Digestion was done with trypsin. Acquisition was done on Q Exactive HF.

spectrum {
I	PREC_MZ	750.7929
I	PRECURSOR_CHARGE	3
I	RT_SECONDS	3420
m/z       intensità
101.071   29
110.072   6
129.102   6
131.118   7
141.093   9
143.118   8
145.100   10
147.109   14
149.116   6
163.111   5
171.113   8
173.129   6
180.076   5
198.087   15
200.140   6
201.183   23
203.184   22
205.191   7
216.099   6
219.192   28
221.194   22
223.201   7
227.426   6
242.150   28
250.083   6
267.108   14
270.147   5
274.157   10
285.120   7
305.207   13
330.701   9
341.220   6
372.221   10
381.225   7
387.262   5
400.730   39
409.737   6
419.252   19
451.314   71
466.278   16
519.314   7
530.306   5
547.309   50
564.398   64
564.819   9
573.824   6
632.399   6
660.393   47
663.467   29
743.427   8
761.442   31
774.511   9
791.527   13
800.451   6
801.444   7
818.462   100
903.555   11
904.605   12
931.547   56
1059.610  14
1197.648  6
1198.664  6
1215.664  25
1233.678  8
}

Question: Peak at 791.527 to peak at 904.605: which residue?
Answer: They sit 113.078 apart, and that matches leucine or isoleucine (L/I) (residue mass 113.084).

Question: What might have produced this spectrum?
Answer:
  (itraq8)-NQITGIQSSILQVLK(itraq8)	0.99

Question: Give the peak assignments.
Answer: 451.314 y1, 564.398 y2, 663.467 y3, 791.527 y4, 904.605 y5, 419.252 b1, 547.309 b2, 660.393 b3, 761.442 b4, 818.462 b5, 931.547 b6, 1059.610 b7, 1233.678 b9, 743.427 b4-H2O, 800.451 b5-H2O, 801.444 b5-NH3, 1215.664 b9-H2O, 519.314 a2, 632.399 a3, 903.555 a6, 143.118 internal-GI-CO, 171.113 internal-GI, 198.087 internal-QS-H2O, 216.099 internal-QS, 242.150 internal-QI, 101.071 imm(Q)

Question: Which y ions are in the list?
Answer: y1, y2, y3, y4 and y5.

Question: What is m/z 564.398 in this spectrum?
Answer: The ion observed at m/z 564.398 is y2. It represents the last 2 residues (LK), charge 1+.

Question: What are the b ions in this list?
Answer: b1, b2, b3, b4, b5, b6, b7 and b9.

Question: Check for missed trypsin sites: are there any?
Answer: No, none.